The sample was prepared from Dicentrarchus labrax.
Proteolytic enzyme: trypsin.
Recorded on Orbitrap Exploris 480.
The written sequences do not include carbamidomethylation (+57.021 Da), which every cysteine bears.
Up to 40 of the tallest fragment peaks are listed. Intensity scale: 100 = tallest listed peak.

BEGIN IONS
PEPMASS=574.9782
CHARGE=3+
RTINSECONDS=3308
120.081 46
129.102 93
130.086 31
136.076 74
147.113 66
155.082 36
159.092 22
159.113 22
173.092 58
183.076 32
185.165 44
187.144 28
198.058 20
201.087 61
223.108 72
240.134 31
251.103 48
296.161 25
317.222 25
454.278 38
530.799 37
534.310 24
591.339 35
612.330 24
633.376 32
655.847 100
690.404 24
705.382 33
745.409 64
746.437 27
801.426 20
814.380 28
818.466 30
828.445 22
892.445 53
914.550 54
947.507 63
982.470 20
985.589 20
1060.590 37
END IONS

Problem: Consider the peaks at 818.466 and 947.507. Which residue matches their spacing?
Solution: The two peaks differ by 129.041; this matches glutamate (E), residue mass 129.043.

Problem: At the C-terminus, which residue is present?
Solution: K, lysine.

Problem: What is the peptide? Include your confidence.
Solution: EALVSYLEQVHHGIK
Probability: 0.99

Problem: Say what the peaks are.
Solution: 129.10 is y1-18 | 130.09 is y1-17 | 136.08 is immonium Y | 147.11 is y1 | 159.11 is y3(2+) | 173.09 is a2 | 183.08 is b2-18 | 201.09 is b2 | 223.11 is internal-SY-28 | 251.10 is internal-SY | 296.16 is b3-18 | 317.22 is y3 | 454.28 is y4 | 530.80 is y9(2+) | 591.34 is y5 | 612.33 is y10(2+) | 655.85 is y11(2+) | 690.40 is y6 | 705.38 is y12(2+) | 818.47 is y7 | 947.51 is y8 | 1060.59 is y9

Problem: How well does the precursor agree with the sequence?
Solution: Using the theoretical m/z of 574.9773, one obtains an error of +1.6 ppm.

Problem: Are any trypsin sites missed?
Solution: No missed cleavages.

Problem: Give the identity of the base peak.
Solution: The signal at m/z 655.847 corresponds to y11(2+), namely the last 11 residues (SYLEQVHHGIK), charge 2+.